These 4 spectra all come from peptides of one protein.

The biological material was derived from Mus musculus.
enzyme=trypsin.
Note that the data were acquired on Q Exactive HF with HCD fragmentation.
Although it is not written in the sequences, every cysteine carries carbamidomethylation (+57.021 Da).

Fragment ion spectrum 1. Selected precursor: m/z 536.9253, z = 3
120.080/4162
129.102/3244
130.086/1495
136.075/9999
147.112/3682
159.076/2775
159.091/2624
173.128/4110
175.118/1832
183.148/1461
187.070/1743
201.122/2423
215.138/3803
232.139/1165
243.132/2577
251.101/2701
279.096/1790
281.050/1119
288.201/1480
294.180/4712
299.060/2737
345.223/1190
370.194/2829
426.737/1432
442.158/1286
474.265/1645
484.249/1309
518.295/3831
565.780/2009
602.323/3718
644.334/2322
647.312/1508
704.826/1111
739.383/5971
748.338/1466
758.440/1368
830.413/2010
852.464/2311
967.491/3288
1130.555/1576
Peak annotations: 175.118 -> y1, 232.139 -> y2, 345.223 -> y3, 474.265 -> y4, 602.323 -> y5, 739.383 -> y6, 370.194 -> y6++, 852.464 -> y7, 426.737 -> y7++, 967.491 -> y8, 484.249 -> y8++, 1130.555 -> y9, 565.780 -> y9++, 647.312 -> y10++, 704.826 -> y11++, 748.338 -> y12++, 201.122 -> b2, 173.128 -> a2, 215.138 -> internal EI-CO, 243.132 -> internal EI, 251.101 -> internal DY-CO, 279.096 -> internal DY, 442.158 -> internal DYY, 136.075 -> Imm-Y
Leading candidate: LSDYYDIHQEIGR - 99%

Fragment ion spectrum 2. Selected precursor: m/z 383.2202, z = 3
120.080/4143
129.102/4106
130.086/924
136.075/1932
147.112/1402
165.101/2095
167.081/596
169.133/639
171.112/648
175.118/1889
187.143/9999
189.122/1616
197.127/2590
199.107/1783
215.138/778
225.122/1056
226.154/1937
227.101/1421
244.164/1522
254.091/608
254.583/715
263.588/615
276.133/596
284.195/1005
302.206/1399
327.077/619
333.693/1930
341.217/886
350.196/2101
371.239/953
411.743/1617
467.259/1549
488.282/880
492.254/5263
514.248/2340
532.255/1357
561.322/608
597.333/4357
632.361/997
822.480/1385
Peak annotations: 175.118 -> y1, 371.239 -> y3, 597.333 -> y5, 822.480 -> y7, 411.743 -> y7++, 350.196 -> y9+++, 197.127 -> b2, 467.259 -> y8-H2O++, 169.133 -> a2
Leading candidate: VPEPKPEPVR - 99%

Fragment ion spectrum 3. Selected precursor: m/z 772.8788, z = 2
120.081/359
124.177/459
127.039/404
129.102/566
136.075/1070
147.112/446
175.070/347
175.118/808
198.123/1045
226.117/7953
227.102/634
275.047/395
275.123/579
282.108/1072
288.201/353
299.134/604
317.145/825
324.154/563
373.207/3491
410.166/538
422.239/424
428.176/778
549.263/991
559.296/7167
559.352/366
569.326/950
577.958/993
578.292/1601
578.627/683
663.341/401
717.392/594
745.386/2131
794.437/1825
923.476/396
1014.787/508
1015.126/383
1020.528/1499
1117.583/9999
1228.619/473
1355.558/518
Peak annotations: 147.112 -> y1, 373.207 -> y3, 569.326 -> y5, 794.437 -> y7, 923.476 -> y8, 1020.528 -> y9, 1117.583 -> y10, 559.296 -> y10++, 428.176 -> b4, 129.102 -> y1-H2O, 1228.619 -> y11-NH3, 663.341 -> y12-NH3++, 282.108 -> b3-H2O, 410.166 -> b4-H2O, 175.070 -> a2, 198.123 -> internal PQ-CO, 226.117 -> internal PQ, 227.102 -> internal PE, 324.154 -> internal PPE, 422.239 -> internal PQPV, 549.263 -> internal PQPPE
Leading candidate: DSPQPPEPQPVPEK - 99%

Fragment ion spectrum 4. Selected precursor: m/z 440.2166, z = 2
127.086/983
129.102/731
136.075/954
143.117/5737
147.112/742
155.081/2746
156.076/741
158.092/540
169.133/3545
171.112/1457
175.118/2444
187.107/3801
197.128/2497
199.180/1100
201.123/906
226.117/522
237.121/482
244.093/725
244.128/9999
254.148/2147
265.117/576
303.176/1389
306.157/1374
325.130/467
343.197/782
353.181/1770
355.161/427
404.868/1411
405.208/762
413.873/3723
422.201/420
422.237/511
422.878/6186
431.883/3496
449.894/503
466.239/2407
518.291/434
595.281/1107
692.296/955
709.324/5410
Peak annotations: 175.118 -> y1, 303.176 -> y3, 466.239 -> y4, 595.281 -> y5, 709.324 -> y6, 355.161 -> y6++, 171.112 -> b2, 158.092 -> y1-NH3, 692.296 -> y6-NH3, 143.117 -> a2, 136.075 -> Imm-Y
Leading candidate: AVNEYGAR - 99%

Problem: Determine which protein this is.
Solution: Striated muscle-specific serine/threonine-protein kinase (Speg, Q62407).